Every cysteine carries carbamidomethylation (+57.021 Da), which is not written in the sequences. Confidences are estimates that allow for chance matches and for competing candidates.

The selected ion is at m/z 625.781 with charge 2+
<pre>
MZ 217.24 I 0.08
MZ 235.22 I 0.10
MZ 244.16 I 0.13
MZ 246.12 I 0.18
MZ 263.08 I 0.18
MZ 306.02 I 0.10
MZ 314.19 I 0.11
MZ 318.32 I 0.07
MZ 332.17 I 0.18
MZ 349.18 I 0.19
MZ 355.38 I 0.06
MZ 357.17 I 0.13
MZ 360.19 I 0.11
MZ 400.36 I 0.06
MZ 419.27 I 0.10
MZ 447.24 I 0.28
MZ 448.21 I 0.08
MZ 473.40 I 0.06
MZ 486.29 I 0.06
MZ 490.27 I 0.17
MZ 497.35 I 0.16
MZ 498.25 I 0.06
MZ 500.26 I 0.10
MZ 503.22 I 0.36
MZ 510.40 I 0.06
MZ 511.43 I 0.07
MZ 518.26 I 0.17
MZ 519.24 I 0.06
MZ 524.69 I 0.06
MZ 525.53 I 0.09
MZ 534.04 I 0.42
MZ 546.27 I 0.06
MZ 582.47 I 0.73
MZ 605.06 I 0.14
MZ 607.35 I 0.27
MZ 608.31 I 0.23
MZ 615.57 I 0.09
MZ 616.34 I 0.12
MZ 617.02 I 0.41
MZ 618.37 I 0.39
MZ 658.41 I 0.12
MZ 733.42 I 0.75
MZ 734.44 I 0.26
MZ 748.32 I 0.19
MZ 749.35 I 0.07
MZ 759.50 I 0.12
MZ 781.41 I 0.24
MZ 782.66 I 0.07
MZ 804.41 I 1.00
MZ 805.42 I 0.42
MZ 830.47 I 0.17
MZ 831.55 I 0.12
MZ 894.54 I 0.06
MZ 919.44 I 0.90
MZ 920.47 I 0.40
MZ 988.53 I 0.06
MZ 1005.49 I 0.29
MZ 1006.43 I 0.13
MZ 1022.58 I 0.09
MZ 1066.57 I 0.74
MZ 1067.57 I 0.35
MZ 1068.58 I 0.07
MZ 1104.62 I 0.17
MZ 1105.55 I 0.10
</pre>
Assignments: 804.41 y7+; 919.44 y8+; 733.42 y6+; 1066.57 y9+; 582.47 y10++; 805.42 y7+ isotope; 534.04 y9++; 617.02 precursor-H2O++; 920.47 y8+ isotope; 618.37 y5+; 503.22 y4+; 1067.57 y9+ isotope; 1005.49 b9+; 447.24 b4+; 734.44 y6+ isotope; 748.32 b7+; 332.17 b3+; 246.12 y2+; 518.26 b5+; 490.27 a5+; 1104.62 b10+; 357.17 y3-H2O+; 1006.43 b9+ isotope; 314.19 b3-H2O+; 1105.55 b10+ isotope; 419.27 a4+; 500.26 b5-H2O+; 448.21 b4+ isotope; 749.35 b7+ isotope; 988.53 b9-NH3+; 519.24 b5+ isotope; 486.29 y4-NH3+
Candidate peptides:
1. SPFDADDQEVK (99%)
Modified residues: none; Formula: C53H79N13O22; Share of listed intensity explained: 73%; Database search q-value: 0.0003; Protein: Putative phosphoesterase HNR31_001748 (HNR31_001748, A0A7V9Z6H1); Taxon: Thermaerobacillus caldiproteolyticus; Neutral mass: 1249.547 Da

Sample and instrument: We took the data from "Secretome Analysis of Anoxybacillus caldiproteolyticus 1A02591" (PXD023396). Taxon: Thermaerobacillus caldiproteolyticus. Enzymatic digestion was performed using trypsin. Tandem mass spectra were obtained on LTQ Orbitrap Elite by means of CID fragmentation. Expect fragment mass errors of up to 0.5 m/z.